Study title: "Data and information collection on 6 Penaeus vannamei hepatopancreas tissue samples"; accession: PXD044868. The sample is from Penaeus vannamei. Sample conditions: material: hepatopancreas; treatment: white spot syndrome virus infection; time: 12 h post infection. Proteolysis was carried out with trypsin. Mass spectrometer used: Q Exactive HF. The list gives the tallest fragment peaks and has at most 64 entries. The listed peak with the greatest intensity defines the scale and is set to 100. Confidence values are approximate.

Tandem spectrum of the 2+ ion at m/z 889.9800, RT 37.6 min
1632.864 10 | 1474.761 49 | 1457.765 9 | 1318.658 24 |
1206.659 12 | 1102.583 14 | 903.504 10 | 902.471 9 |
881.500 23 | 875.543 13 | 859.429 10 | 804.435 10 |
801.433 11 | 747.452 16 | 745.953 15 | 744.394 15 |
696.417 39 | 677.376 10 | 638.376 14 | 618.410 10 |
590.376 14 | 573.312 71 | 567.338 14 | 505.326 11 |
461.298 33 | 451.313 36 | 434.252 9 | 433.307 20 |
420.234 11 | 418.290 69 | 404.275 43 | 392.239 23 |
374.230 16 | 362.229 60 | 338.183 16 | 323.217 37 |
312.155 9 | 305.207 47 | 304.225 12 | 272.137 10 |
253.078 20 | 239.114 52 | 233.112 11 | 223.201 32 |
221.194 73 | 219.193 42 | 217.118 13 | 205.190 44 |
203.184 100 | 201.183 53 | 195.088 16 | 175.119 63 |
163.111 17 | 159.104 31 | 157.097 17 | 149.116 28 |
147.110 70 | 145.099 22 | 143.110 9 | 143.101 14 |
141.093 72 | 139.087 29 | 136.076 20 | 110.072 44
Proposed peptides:
1) [iTRAQ8plex]-GVSESLTLDNGLNR (confidence 0.99)
Molecular formula: C67[13C]7H127N22[15N]O27; Source protein: Vitelline membrane outer layer 1-like protein (C7M84_016061, A0A423SP77); Location: 22-35; Species: Penaeus vannamei; Neutral mass: 1777.945 Da; Specificity: one end was not made by the enzyme; Order not fixed by the main ion series: S3-E4, S5-L6, L8-D9, N10-N13
Marked peaks:
* 175.119 = y1
* 573.312 = y5
* 801.433 = y7
* 902.471 = y8
* 1102.583 = y10
* 1318.658 = y12
* 362.229 = b1
* 461.298 = b2
* 677.376 = b4
* 1206.659 = b9
* 272.137 = y2-NH3
* 433.307 = a2